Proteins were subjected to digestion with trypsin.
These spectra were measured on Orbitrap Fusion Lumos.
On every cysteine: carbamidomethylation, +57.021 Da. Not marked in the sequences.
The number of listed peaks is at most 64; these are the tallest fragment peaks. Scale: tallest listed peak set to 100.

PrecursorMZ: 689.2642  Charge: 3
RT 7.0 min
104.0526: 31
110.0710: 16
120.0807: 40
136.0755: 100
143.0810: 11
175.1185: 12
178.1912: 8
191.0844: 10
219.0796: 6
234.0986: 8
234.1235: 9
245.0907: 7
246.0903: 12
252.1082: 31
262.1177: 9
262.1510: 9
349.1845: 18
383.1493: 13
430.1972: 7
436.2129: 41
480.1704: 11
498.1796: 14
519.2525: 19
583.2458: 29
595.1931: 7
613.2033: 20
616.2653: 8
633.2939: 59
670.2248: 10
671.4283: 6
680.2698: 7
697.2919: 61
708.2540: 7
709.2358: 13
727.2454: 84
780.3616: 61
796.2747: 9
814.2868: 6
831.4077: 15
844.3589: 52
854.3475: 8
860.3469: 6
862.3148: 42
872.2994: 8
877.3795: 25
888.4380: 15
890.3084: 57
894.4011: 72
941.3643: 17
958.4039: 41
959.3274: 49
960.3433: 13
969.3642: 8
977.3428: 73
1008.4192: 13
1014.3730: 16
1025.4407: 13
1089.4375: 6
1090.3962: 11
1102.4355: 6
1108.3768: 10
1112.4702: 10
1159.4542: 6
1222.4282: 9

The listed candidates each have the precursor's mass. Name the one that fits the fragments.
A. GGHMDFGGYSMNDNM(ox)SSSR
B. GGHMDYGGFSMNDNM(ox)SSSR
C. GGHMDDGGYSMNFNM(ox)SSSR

Chosen: C (GGHMDDGGYSMNFNM(ox)SSSR). Matching the b and y ions to the spectrum gives 9 for A, 9 for B and 19 for C.

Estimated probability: 99%
What each peak is: M immonium 104.05, H immonium 110.07, F immonium 120.08, Y immonium 136.08, y1 175.12, int(SM-CO) 191.08, int(SM) 219.08, b3-H2O 234.10, int(NF-CO) 234.12, int(MN) 246.09, b3 252.11, int(NF) 262.12, y2 262.15, y3 349.18, b4 383.15, y4 436.21, b5-H2O 480.17, b5 498.18, y5-CH4SO 519.25, y5 583.25, b6-H2O 595.19, b6 613.20, y6-CH4SO 633.29, b7 670.22, y6-NH3 680.27, y6 697.29, b8-H2O 709.24, b8 727.25, y7-CH4SO 780.36, y7 844.36, a9 862.31, b9-H2O 872.30, b9 890.31, y8-CH4SO 894.40, y8-NH3 941.36, y8 958.40, b10-H2O 959.33, b10 977.34, y9-CH4SO 1025.44, y9 1089.44, b11 1108.38, y10-CH4SO 1112.47, y10-NH3 1159.45, b12 1222.43